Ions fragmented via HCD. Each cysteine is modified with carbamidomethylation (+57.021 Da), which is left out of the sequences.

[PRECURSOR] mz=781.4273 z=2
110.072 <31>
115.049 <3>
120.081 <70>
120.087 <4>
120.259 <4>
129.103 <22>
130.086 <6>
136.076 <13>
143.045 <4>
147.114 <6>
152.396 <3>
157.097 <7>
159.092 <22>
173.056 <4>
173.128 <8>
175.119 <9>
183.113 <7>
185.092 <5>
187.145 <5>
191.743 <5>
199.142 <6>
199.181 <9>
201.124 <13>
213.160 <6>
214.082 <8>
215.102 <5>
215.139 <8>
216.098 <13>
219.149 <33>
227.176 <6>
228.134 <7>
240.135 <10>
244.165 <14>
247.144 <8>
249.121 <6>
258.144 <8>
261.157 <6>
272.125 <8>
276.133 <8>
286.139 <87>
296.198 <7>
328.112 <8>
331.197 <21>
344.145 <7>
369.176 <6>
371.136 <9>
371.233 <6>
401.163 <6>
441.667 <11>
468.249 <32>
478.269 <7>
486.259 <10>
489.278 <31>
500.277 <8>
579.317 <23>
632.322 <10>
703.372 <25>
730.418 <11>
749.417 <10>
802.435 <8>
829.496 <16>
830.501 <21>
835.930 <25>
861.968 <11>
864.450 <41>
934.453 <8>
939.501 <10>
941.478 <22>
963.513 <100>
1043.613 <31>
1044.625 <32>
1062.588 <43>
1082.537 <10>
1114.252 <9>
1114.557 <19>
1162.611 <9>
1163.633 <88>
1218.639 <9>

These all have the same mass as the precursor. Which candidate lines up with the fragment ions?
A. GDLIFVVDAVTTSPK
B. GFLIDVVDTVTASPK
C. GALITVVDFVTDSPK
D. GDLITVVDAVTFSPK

GDLITVVDAVTFSPK, listed as D. b and y ions with a match: 6 for A, 3 for B, 3 for C and 13 for D.

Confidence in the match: 99%
Fragment assignments: 120.081: immonium F; 129.103: y1-H2O; 130.086: y1-NH3; 147.114: y1; 157.097: internal SP-CO; 173.056: b2; 173.128: internal TV-CO; 183.113: internal TV-H2O; 185.092: internal SP; 187.145: internal IT-CO; 199.181: internal LI-CO; 201.124: internal TV; 215.102: internal VD; 215.139: internal IT; 227.176: internal LI; 244.165: y2; 258.144: a3; 286.139: b3; 331.197: y3; 478.269: y4; 500.277: b5; 579.317: y5; 749.417: y7; 864.450: y8; 963.513: y9; 1062.588: y10; 1163.633: y11